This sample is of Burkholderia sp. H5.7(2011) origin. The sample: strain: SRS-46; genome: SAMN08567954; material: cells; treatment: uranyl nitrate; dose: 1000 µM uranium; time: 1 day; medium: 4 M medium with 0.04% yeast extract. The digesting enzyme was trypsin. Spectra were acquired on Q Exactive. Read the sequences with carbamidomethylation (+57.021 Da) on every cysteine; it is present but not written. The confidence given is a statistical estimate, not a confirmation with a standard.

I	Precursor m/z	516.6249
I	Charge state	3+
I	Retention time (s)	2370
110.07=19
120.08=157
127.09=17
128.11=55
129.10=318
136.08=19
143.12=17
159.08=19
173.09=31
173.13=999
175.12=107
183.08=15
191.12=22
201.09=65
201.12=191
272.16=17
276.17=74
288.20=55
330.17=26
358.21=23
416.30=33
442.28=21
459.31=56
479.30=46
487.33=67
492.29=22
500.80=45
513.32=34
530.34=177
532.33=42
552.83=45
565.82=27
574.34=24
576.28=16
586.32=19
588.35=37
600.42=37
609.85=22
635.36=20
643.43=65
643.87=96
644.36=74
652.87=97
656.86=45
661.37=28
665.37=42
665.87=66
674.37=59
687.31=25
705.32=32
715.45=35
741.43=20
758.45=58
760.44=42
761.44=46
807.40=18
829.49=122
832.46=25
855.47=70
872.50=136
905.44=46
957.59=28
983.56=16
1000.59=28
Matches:
  SIEAFKNDLAK[Carbamyl]IR [0.90]
Mods: carbamylation on K11
Formula: C68H114N20O21
Monoisotopic mass: 1546.8467 Da
Error: +4.0 ppm
Explained intensity: 63%
Order not fixed by the main ion series: S1-I2
Peak identities: y1 at 175.12 | y2 at 288.20 | y3 at 459.31 | y4 at 530.34 | y5 at 643.43 | y6 at 758.45 | y7 at 872.50 | y8 at 1000.59 | y8(2+) at 500.80 | y9(2+) at 574.34 | y10(2+) at 609.85 | y11(2+) at 674.37 | b2 at 201.12 | b3 at 330.17 | b8 at 905.44 | y3-NH3 at 442.28 | y4-NH3 at 513.32 | y6-NH3 at 741.43 | y7-NH3 at 855.47 | y8-NH3 at 983.56 | y8-NH3(2+) at 492.29 | y9-NH3(2+) at 565.82 | y11-H2O(2+) at 665.37 | y11-NH3(2+) at 665.87 | a2 at 173.13 | internal EA-CO at 173.09 | internal EA-H2O at 183.08 | internal EA at 201.09 | internal FK at 276.17 | immonium F at 120.08